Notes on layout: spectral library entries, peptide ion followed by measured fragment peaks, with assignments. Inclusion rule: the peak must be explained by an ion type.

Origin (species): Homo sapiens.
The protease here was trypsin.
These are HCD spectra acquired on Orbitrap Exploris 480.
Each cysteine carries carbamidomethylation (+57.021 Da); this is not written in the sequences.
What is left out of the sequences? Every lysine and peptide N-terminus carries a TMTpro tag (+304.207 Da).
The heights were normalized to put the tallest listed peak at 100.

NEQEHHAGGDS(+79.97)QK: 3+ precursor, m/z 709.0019
```
{110.071, 100} (imm H)
{181.108, 5} (internal HA-CO)
{209.103, 10} (internal HA)
{247.130, 3} (internal HH-CO)
{275.125, 5} (internal HH)
{305.214, 9} (tag ion)
{419.257, 9} (b1)
{451.320, 16} (y1)
{471.733, 21} (b5^2)
{520.308, 3} (a2)
{540.263, 18} (b6^2)
{543.286, 12} (y8-H3PO4^2)
{548.299, 12} (b2)
{562.353, 3} (y2-NH3)
{575.781, 8} (b7^2)
{579.378, 10} (y2)
{592.272, 3} (y8^2)
{604.291, 4} (b8^2)
{648.406, 11} (y3-H3PO4)
{676.353, 27} (b3)
{690.315, 5} (b10^2)
{690.818, 6} (b10^2+i)
{724.826, 4} (b11-H3PO4^2)
{746.380, 3} (y3)
{763.428, 4} (y4-H3PO4)
{777.406, 11} (a4)
{788.372, 4} (b4-NH3)
{789.360, 4} (y11^2)
{805.400, 61} (b4)
{820.447, 7} (y5-H3PO4)
{877.469, 31} (y6-H3PO4)
{914.464, 19} (a5)
{925.434, 12} (b5-NH3)
{942.459, 49} (b5)
{948.508, 24} (y7-H3PO4)
{975.446, 5} (y6)
{1051.530, 3} (a6)
{1079.519, 5} (b6)
{1085.566, 7} (y8-H3PO4)
```
How sure: 99%

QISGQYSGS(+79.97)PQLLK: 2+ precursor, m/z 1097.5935
```
{305.215, 40} (tag ion)
{405.279, 12} (a1)
{433.273, 63} (b1)
{451.320, 100} (y1)
{518.363, 9} (a2)
{546.357, 33} (b2)
{564.404, 36} (y2)
{633.388, 19} (b3)
{677.488, 24} (y3)
{690.410, 9} (b4)
{818.470, 33} (b5)
{902.599, 60} (y5)
{981.534, 30} (b6)
{1028.641, 13} (y7-H3PO4)
{1048.604, 41} (precursor-H3PO4^2)
{1068.570, 20} (b7)
{1125.588, 8} (b8)
{1194.607, 45} (b9-H3PO4)
{1419.723, 11} (b11-H3PO4)
{1550.838, 10} (y12-H3PO4)
```
How sure: 99%